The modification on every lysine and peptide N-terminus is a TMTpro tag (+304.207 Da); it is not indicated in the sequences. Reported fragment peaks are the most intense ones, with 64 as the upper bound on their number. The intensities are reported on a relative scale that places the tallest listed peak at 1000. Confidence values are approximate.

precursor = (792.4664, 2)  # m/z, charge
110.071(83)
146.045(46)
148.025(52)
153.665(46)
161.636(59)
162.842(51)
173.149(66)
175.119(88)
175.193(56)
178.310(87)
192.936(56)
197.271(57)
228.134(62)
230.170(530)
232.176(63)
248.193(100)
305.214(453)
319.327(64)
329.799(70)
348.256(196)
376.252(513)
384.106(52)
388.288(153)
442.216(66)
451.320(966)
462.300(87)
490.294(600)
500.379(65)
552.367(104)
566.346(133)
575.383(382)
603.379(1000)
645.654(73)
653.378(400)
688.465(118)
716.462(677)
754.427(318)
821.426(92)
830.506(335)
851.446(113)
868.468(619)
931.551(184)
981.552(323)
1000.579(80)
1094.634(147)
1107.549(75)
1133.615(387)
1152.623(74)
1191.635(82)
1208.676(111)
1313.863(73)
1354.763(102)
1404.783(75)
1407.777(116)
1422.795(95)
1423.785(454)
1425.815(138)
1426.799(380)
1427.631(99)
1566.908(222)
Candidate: ANLINTSDK
How sure: 0.99
PTMs: only the fixed ones; Molecular formula: C56[13C]14H120N14[15N]4O22; Theoretical neutral mass: 1582.9176 Da; Share of listed intensity explained: 66%; Bond coverage: 8 of 8; From protein: Nebulin (Neb, A0A571BF58); Order taken from the database: none
Peak labels: 228.134 internal-NL, 305.214 tag ion, 348.256 a1, 376.252 b1, 451.320 y1, 462.300 a2, 490.294 b2, 566.346 y2, 575.383 a3, 603.379 b3, 653.378 y3, 688.465 a4, 716.462 b4, 754.427 y4, 830.506 b5, 851.446 y5-NH3, 868.468 y5, 931.551 b6, 981.552 y6, 1000.579 b7-H2O, 1094.634 y7, 1133.615 b8, 1208.676 y8

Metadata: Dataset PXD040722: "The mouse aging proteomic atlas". The sample under study is from Mus musculus. Experimental condition: strain: C57BL/6J; genotype: wild type; mixed in run: ages 6, 15, 24 and 30 months. Protein digestion was performed with trypsin. Note that the instrument was Orbitrap Fusion Lumos.